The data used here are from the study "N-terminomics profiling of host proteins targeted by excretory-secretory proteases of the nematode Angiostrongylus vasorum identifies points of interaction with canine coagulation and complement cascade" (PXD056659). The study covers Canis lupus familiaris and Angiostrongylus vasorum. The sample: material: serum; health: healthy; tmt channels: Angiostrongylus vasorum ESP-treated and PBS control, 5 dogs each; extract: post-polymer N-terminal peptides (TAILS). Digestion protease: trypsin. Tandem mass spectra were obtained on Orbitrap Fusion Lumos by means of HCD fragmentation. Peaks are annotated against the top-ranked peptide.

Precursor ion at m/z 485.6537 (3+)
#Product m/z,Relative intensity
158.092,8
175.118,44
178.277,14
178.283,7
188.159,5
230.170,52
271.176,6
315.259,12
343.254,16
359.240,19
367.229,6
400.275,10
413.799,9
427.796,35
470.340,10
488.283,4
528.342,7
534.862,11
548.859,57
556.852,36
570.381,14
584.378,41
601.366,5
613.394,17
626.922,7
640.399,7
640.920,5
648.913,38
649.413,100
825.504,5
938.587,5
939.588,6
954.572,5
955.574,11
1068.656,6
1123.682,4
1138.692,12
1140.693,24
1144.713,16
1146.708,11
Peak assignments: y(1) +R (175.118), y(3) +AL (359.240), y(4) +E (488.283), y(5) +I (601.366), y(7)^2 +PK[+229.1629] (528.342), y(8)^2 +G (556.852), b(1) +[+229.1629]-L (343.254), b(2) +G (400.275), b(4)^2 +PK[+229.1629] (427.796), b(6)^2 +IE (548.859), b(7)^2 +A (584.378), b(8)^2 +L (640.920), y(1)-17 (158.092), y(2)-17 (271.176), a(1) (315.259), whole tag (230.170)
Suggested sequence: [+229.1629]-LGPK[+229.1629]IEALR
Probability: 99%
Calculated monoisotopic mass: 1453.9386 Da; Error: +0.4 ppm; Cleavages seen: 7 of 8; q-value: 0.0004; Cleavage: one end was not made by the enzyme; Order not shown by the fragments: P3-K4